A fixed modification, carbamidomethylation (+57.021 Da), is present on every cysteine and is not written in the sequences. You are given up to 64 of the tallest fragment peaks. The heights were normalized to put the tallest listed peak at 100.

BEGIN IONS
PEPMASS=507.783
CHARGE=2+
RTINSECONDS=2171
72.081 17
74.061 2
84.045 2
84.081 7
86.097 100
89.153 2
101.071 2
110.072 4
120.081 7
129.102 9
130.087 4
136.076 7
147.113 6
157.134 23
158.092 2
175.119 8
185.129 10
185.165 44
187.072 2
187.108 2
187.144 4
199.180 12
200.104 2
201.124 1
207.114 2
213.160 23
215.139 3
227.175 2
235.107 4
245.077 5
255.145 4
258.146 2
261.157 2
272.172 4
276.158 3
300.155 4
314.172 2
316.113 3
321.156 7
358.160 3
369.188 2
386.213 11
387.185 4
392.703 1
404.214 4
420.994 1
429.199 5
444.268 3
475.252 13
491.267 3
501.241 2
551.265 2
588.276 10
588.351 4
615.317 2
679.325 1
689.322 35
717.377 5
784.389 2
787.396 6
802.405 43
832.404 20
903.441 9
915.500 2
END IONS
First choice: VIITSDNPR - confident
Mods: none
Calculated mass: 1013.5506 Da
Source protein: UDP-N-acetylmuramoyl-L-alanyl-D-glutamate--2,6-diaminopimelate ligase (murE, D8DU95)
Organism: Segatella baroniae
Measured neutral mass: 1013.551 Da
Peak annotations:
y(1): 175.119
y(2): 272.172
y(3): 386.213
y(4): 501.241
y(5): 588.276
y(6): 689.322
y(7): 802.405
b(2): 213.160
y(1)-NH3: 158.092
y(2)-NH3: 255.145
y(3)-NH3: 369.188
y(7)-H2O: 784.389
y(7)-H2O++: 392.703
a(2): 185.165
int. IT-CO: 187.144
int. II-CO: 199.180
int. IT: 215.139
int. II: 227.175
V immonium: 72.081
T immonium: 74.061
L/I immonium: 86.097
Further peaks fit a co-eluting peptide: LADEIAQEK (2+, m/z 508.77): y(1) 147.113, b(2) 185.129, b(3) 300.155, y(3) 404.214, b(4) 429.199, y(4) 475.252, y(6) 717.377, y(7) 832.404, y(8) 903.441

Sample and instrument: Species: Segatella baroniae B14. The peptides come from proteins digested with trypsin. The spectra come from Q Exactive HF, and fragmentation was by HCD.